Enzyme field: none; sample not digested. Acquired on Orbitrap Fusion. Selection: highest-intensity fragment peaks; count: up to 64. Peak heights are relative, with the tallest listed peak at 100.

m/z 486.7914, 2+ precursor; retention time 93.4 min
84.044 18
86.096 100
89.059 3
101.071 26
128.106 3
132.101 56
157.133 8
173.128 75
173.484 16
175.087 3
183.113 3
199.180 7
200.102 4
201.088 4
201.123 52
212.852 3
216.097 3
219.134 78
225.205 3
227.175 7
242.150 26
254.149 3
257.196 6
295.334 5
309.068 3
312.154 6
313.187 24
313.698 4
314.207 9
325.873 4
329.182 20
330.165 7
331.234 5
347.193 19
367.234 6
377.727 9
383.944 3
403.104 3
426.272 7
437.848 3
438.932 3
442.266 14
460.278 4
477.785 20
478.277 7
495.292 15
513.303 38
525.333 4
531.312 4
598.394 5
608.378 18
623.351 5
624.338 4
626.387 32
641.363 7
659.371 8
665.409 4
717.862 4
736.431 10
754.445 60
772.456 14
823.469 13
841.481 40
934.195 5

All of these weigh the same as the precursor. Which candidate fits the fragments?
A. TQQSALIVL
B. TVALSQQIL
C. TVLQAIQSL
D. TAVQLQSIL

Option C. b and y ions with a match: 2 for A, 4 for B, 14 for C and 5 for D.

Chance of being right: 99%
Peak annotations:
132.101  y(1)
219.134  y(2)
347.193  y(3)
460.278  y(4)
531.312  y(5)
659.371  y(6)
772.456  y(7)
201.123  b(2)
314.207  b(3)
442.266  b(4)
513.303  b(5)
626.387  b(6)
754.445  b(7)
841.481  b(8)
329.182  y(3)-H2O
330.165  y(3)-NH3
641.363  y(6)-H2O
183.113  b(2)-H2O
495.292  b(5)-H2O
608.378  b(6)-H2O
736.431  b(7)-H2O
823.469  b(8)-H2O
173.128  a(2)
598.394  a(6)
477.785  p-H2O^2
478.277  p-NH3^2
200.102  internal QA
216.097  internal QS
242.150  internal LQ
313.187  internal LQA
426.272  internal LQAI
84.044  immonium Q-NH3
86.096  immonium L/I
101.071  immonium Q